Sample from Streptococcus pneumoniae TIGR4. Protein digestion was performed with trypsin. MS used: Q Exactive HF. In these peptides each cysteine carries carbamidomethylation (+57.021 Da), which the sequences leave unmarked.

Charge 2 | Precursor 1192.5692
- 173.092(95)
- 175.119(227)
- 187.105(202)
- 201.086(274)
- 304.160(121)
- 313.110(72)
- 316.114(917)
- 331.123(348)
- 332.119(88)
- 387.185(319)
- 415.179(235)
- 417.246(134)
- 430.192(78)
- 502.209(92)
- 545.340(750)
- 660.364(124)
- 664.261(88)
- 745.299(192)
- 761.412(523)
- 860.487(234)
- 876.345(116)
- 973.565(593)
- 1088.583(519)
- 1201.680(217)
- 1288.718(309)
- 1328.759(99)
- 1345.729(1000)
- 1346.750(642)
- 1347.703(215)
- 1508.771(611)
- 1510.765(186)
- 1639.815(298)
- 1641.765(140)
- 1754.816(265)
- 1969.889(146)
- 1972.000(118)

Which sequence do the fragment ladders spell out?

Precursor m/z 1192.5692 at 2+ works out to 2383.124 Da neutral mass.

y ladder as read from the C-terminus, with water plus a proton (19.018) as the base:
y1 175.119: +156.101 = R
y2 304.160: +129.041 = E
y3 417.246: +113.086 = L/I
y4 545.340: +128.094 = K
y5 660.364: +115.024 = D
y6 761.412: +101.048 = T
y7 860.487: +99.075 = V
y8 973.565: +113.078 = L/I
y9 1088.583: +115.018 = D
y10 1201.680: +113.097 = L/I
y11 1288.718: +87.038 = S
y12 1345.729: +57.011 = G
y14 1639.815: +294.086 = a gap consistent with F + M(+15.99), or M + Y, or M(+15.99) + M(+15.99)
Remainder from the last y ion to MH+: 744.32 = a gap, left open

b ladder, starting at 1.007 for a proton, read from the N-terminus:
b2 201.086: +200.079 = a gap consistent with A + E
b3 316.114: +115.028 = D
b4 415.179: +99.065 = V
b5 502.209: +87.030 = S
b7 745.299: +243.090 = a gap consistent with D + Q, or E + N, or G + W
b8 876.345: +131.046 = M

Given the precursor mass, the b ion at 876.345 and the y ion at 1345.729 break bonds that are 163.06 apart: Y

That gives {200.079}DVS{243.090}MYGSLDLVTDKLER; these steps do not settle the rest. Each L may be isoleucine.

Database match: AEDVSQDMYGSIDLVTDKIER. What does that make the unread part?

AE accounts for the 200.079 gap (calc. 200.080).
QD accounts for the 243.090 gap (calc. 243.086).
The peptide's calculated mass is 2383.121 Da.

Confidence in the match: 0.99
Peak identities: 173.092 (a2), 175.119 (y1), 187.105 (int VS), 201.086 (b2), 304.160 (y2), 316.114 (b3), 331.123 (int SQD), 387.185 (a4), 415.179 (b4), 417.246 (y3), 430.192 (int DVSQ), 502.209 (b5), 545.340 (y4), 660.364 (y5), 745.299 (b7), 761.412 (y6), 860.487 (y7), 876.345 (b8), 973.565 (y8), 1088.583 (y9), 1201.680 (y10), 1288.718 (y11), 1345.729 (y12), 1508.771 (y13), 1639.815 (y14)